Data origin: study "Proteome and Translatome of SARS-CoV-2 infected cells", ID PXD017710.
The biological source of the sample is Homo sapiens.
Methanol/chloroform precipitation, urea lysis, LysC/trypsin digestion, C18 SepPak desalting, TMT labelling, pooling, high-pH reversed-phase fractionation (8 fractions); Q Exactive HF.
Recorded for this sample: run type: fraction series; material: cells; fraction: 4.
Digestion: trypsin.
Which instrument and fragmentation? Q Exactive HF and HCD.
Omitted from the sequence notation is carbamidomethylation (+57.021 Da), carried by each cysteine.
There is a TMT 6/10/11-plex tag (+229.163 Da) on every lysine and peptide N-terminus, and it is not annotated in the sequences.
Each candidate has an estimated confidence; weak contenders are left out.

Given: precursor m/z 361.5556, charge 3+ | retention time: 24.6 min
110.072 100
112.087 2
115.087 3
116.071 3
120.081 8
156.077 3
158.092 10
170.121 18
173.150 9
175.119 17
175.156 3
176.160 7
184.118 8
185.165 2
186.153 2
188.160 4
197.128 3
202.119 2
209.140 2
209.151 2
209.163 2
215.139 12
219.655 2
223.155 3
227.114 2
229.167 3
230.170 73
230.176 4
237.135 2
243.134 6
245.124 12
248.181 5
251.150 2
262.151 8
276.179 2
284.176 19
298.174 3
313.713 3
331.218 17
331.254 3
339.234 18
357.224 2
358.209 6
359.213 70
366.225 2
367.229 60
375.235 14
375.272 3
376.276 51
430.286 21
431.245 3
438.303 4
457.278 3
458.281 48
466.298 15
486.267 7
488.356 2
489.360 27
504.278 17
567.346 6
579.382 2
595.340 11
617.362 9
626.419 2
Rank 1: HVLEISR - confident, 99%
Mods: only the fixed ones
Elemental formula: C45[13C]4H84N13[15N]O13
Monoisotopic mass: 1081.6447 Da
Backbone bonds with an ion: 6 of 6
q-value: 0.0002
From protein: Lipopolysaccharide-responsive and beige-like anchor protein (LRBA, P50851)
Organism: Homo sapiens
Precursor neutral mass: 1081.645 Da
Matched peaks:
| m/z | ion |
|---|---|
| 175.119 | y1 |
| 262.151 | y2 |
| 375.235 | y3 |
| 504.278 | y4 |
| 617.362 | y5 |
| 367.229 | b1 |
| 184.118 | b1++ |
| 466.298 | b2 |
| 579.382 | b3 |
| 158.092 | y1-NH3 |
| 245.124 | y2-NH3 |
| 357.224 | y3-H2O |
| 358.209 | y3-NH3 |
| 486.267 | y4-H2O |
| 339.234 | a1 |
| 438.303 | a2 |
| 110.072 | Imm-H |
| 112.087 | Imm-R-NH3 |
| 230.170 | tag ion |